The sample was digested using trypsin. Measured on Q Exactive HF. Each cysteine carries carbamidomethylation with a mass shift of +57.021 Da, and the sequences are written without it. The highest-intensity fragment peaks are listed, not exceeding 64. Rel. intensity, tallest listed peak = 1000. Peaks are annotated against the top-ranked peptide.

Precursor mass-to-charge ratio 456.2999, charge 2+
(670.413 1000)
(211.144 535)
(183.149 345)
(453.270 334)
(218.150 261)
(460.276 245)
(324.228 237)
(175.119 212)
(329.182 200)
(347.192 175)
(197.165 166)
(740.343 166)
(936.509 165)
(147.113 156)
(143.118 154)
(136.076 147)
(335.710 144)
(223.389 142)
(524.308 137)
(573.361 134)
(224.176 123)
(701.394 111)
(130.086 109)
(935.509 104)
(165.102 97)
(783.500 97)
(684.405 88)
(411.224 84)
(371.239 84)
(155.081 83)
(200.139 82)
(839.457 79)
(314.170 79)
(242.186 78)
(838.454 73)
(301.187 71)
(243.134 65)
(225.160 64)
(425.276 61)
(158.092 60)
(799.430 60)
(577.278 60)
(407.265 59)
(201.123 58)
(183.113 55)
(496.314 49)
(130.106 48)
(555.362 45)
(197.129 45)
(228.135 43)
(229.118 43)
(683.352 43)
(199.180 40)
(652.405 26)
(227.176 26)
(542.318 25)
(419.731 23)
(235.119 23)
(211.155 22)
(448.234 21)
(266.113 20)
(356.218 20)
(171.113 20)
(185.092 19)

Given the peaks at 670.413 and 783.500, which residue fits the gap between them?
Here the gap is 113.087, a match for leucine or isoleucine (L/I) with its residue mass of 113.084.

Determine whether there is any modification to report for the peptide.
Negative.

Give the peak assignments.
y1 147.113 | y2 218.150 | y3 347.192 | y4 460.276 | y5 573.361 | y6 670.413 | y6(2+) 335.710 | y7 783.500 | b2 242.186 | y1-NH3 130.086 | y2-H2O 200.139 | y2-NH3 201.123 | y3-H2O 329.182 | y6-H2O 652.405 | b2-H2O 224.176 | b2-NH3 225.160 | int. IEA 314.170 | int. LPL 324.228 | int. LIE 356.218 | int. PLIE 453.270 | int. PLIEA 524.308

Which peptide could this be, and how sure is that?
KLPLIEAK 0.99

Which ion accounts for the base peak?
m/z 670.413 is due to y6, that is, the last 6 residues (PLIEAK), charge 1+.

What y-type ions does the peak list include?
y1, y2, y3, y4, y5, y6 and y7.

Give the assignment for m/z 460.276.
What appears at m/z 460.276 is y4, namely the last 4 residues (IEAK), charge 1+.